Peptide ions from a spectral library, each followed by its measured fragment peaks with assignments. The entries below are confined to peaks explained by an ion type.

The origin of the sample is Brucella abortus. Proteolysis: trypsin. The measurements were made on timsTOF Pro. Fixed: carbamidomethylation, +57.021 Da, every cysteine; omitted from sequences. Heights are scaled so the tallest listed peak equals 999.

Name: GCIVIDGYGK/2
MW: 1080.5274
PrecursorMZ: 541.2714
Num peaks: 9
286.142 56 IDG internal
331.140 165 b3
367.200 151 y3
430.219 44 b4
539.246 470 y5
652.329 999 y6
751.396 900 y7
847.449 160 y8-NH3
864.483 553 y8
ID confidence: firm

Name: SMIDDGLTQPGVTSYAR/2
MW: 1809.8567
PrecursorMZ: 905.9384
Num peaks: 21
219.081 34 b2
246.156 94 y2
332.159 53 b3
409.216 57 y3
496.250 99 y4
597.299 284 y5
601.230 101 b6-H2O
619.242 191 b6
682.841 49 y13++
714.304 87 b7-H2O
732.321 341 b7
740.359 119 y14++
815.356 117 b8-H2O
850.441 999 y8
896.933 119 p-H2O++
943.418 69 b9-H2O
961.434 174 b9
978.496 213 y9
1079.550 109 y10
1592.795 85 y15
1810.863 317 p
ID confidence: firm

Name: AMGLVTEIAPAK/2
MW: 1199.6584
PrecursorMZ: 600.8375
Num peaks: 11
260.104 76 b3
315.201 67 y3
386.239 59 y4
405.743 108 y8-H2O++
499.320 291 y5
573.310 95 b6
628.371 188 y6
729.417 999 y7
828.483 620 y8
868.470 98 b9-H2O
998.589 617 y10
ID confidence: firm

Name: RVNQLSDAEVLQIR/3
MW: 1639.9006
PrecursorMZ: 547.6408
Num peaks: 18
256.176 54 b2
306.182 57 b5++
370.224 116 b3
387.188 60 LSDA internal
399.237 48 y3-NH3
416.263 669 y3
498.277 474 b4
529.345 999 y4
611.359 296 b5
611.383 52 y5-NH3
628.415 541 y5
680.379 65 b6-H2O
757.452 289 y6
813.426 404 b7
828.488 138 y7
884.459 250 b8
1013.500 347 b9
1030.548 218 y9
ID confidence: firm